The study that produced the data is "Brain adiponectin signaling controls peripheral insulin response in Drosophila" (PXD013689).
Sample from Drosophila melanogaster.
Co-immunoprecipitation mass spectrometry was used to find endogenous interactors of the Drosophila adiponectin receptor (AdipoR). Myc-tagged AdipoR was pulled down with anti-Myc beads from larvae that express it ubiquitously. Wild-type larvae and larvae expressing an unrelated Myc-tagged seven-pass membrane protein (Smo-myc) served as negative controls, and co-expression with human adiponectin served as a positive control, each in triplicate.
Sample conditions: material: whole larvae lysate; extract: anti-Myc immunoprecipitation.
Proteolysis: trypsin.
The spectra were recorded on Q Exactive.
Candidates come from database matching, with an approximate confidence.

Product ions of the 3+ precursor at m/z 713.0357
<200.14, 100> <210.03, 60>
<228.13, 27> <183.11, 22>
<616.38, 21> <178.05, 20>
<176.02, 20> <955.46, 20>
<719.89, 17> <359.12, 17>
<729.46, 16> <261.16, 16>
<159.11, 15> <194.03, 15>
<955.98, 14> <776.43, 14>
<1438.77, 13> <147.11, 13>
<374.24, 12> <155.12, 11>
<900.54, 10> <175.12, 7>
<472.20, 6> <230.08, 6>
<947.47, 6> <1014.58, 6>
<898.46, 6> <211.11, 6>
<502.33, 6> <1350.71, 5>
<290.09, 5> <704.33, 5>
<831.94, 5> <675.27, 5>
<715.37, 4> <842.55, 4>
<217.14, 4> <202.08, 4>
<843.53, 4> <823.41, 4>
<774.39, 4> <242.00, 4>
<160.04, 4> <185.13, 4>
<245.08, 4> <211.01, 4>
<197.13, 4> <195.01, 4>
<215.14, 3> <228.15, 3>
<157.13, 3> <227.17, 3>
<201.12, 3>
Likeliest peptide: NLNDEIAH(ox)QDELINKLNK
Probability: 0.70
Neutral mass: 2136.085 Da
What each peak is:
<200.14, 100> [a2] <210.03, 60> [unassigned]
<228.13, 27> [b2] <183.11, 22> [unassigned]
<616.38, 21> [y5] <178.05, 20> [unassigned]
<176.02, 20> [unassigned] <955.46, 20> [unassigned]
<719.89, 17> [y12++] <359.12, 17> [NDE internal]
<729.46, 16> [y6] <261.16, 16> [y2]
<159.11, 15> [unassigned] <194.03, 15> [unassigned]
<955.98, 14> [unassigned] <776.43, 14> [y13++]
<1438.77, 13> [y12] <147.11, 13> [y1]
<374.24, 12> [y3] <155.12, 11> [unassigned]
<900.54, 10> [unassigned] <175.12, 7> [unassigned]
<472.20, 6> [LNDE internal] <230.08, 6> [ND internal]
<947.47, 6> [unassigned] <1014.58, 6> [unassigned]
<898.46, 6> [y15++] <211.11, 6> [b2-NH3]
<502.33, 6> [y4] <1350.71, 5> [y11-NH3]
<290.09, 5> [unassigned] <704.33, 5> [unassigned]
<831.94, 5> [y14-H2O++] <675.27, 5> [unassigned]
<715.37, 4> [unassigned] <842.55, 4> [y7]
<217.14, 4> [unassigned] <202.08, 4> [ND-CO internal]
<843.53, 4> [unassigned] <823.41, 4> [unassigned]
<774.39, 4> [unassigned] <242.00, 4> [unassigned]
<160.04, 4> [unassigned] <185.13, 4> [IA internal]
<245.08, 4> [DE internal] <211.01, 4> [unassigned]
<197.13, 4> [unassigned] <195.01, 4> [unassigned]
<215.14, 3> [unassigned] <228.15, 3> [unassigned]
<157.13, 3> [IA-CO internal] <227.17, 3> [LI internal]
<201.12, 3> [unassigned]